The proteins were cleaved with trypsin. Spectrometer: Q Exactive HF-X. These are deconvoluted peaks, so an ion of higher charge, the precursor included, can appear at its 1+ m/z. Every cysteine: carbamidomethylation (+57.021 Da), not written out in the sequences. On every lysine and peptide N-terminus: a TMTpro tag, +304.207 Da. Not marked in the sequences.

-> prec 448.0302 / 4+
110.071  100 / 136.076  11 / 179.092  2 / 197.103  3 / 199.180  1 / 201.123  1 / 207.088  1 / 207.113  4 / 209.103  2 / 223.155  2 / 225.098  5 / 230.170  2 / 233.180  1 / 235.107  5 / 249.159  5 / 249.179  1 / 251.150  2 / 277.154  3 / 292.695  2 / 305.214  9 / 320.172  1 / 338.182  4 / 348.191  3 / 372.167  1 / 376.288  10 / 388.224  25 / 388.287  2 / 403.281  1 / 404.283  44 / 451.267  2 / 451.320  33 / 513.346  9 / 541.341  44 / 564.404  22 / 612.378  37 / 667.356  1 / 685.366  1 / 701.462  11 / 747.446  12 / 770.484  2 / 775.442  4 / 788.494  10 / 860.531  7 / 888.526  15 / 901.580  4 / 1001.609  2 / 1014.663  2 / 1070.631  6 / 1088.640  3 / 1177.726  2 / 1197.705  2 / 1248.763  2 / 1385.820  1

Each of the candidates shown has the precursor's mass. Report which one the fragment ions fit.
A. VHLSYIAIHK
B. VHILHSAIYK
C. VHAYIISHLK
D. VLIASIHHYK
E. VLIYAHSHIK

Option C, VHAYIISHLK. For the b and y ions, the match counts are 7 for A, 5 for B, 17 for C, 4 for D and 8 for E.

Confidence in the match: near certain, 99%
Peak identities: immonium H (110.071), immonium Y (136.076), internal-SH-CO (197.103), internal-IS (201.123), internal-SH-H2O (207.088), internal-AY-CO (207.113), internal-HA (209.103), internal-HL-CO (223.155), internal-SH (225.098), internal-AY (235.107), internal-YI-CO (249.159), internal-HL (251.150), internal-YI (277.154), whole tag (305.214), internal-ISH-H2O (320.172), internal-ISH (338.182), internal-AYI (348.191), internal-HAY (372.167), a1 (376.288), b4++ (388.224), b1 (404.283), internal-IISH (451.267), y1 (451.320), a2 (513.346), b2 (541.341), y2 (564.404), b3 (612.378), y3 (701.462), a4 (747.446), y4-H2O (770.484), b4 (775.442), y4 (788.494), a5 (860.531), b5 (888.526), y5 (901.580), b6 (1001.609), y6 (1014.663), b7-H2O (1070.631), b7 (1088.640), y7 (1177.726), y8 (1248.763), y9 (1385.820)